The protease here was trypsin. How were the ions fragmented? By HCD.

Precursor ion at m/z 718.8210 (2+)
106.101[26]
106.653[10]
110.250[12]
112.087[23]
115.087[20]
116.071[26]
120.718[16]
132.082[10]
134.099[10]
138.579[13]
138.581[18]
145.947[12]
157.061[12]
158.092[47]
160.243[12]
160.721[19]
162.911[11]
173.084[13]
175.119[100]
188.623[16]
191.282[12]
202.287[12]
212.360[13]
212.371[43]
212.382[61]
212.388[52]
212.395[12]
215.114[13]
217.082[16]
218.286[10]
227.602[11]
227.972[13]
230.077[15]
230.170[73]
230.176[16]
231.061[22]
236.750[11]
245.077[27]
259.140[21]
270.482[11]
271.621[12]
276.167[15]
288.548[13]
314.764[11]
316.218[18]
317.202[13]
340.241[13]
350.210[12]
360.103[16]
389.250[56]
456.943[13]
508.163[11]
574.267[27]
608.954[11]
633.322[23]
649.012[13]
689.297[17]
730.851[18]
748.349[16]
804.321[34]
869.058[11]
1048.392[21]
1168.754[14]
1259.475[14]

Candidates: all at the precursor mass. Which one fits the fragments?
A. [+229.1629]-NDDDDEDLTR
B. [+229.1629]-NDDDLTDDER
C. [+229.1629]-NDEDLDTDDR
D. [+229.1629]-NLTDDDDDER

A
Matching b and y ions: 9 for A, 4 for B, 1 for C and 1 for D.

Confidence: 99%
Assignments:
175.119	y1
230.170	intact tag
389.250	y3
158.092	y1-NH3
804.321	b5
574.267	b3
633.322	y5
112.087	R-NH3 immonium
259.140	y2-NH3
1048.392	b7
316.218	a1
689.297	b4
748.349	y6
360.103	int. DDE
276.167	y2